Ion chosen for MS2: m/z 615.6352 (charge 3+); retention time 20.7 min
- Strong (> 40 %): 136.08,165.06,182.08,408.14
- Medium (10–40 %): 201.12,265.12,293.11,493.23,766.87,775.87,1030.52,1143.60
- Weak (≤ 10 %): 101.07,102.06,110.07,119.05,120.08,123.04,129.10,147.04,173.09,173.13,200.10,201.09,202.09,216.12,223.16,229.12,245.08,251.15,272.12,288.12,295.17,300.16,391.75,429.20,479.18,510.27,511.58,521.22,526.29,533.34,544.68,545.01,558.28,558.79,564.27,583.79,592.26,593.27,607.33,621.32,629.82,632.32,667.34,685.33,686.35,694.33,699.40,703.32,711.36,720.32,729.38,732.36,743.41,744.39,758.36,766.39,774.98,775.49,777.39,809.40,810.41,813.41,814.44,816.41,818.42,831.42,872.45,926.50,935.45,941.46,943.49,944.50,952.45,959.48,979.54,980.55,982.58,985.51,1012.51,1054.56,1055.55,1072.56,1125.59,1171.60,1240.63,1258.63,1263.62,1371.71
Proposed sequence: YEDIAQKSKAEAESLY - 99%
Modifications: none
Formula: C81H125N19O30
Calculated monoisotopic mass: 1843.8840 Da
Error: -0.1 ppm
Intensity explained: 58%
Cleavages seen: 10 of 15
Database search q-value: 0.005
Protein match: Keratin, type II cytoskeletal 1 (KRT1, P04264)
Location: 358-373
Taxon: Homo sapiens
Observed mass: 1843.884 Da
What each peak is: 101.07 [Imm-Q], 102.06 [Imm-E], 136.08 [Imm-Y], 173.09 [internal AE-CO], 173.13 [internal SL-CO], 182.08 [y_1], 200.10 [internal AQ], 201.09 [internal AE], 201.12 [internal SL], 229.12 [internal DI], 245.08 [internal ED], 265.12 [a_2], 272.12 [internal AEA], 288.12 [internal AES], 293.11 [b_2], 295.17 [y_2], 300.16 [internal DIA], 408.14 [b_3], 429.20 [internal EDIA], 493.23 [y_4-H2O], 521.22 [b_4], 558.79 [b_10-H2O^2+], 564.27 [y_5-H2O], 592.26 [b_5], 632.32 [b_11^2+], 720.32 [b_6], 732.36 [b_13^2+], 766.87 [b_14-H2O^2+], 775.87 [b_14^2+], 935.45 [b_8], 1125.59 [y_10], 1263.62 [b_11]

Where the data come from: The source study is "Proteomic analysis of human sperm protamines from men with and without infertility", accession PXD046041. Organism(s): Homo sapiens. Conditions of this sample: material: sperm; extract: acid-extracted protamines, gel bands of protamine 1 and 2. Peptides were produced with chymotrypsin as the protease. The peptides were measured on Orbitrap Fusion Lumos.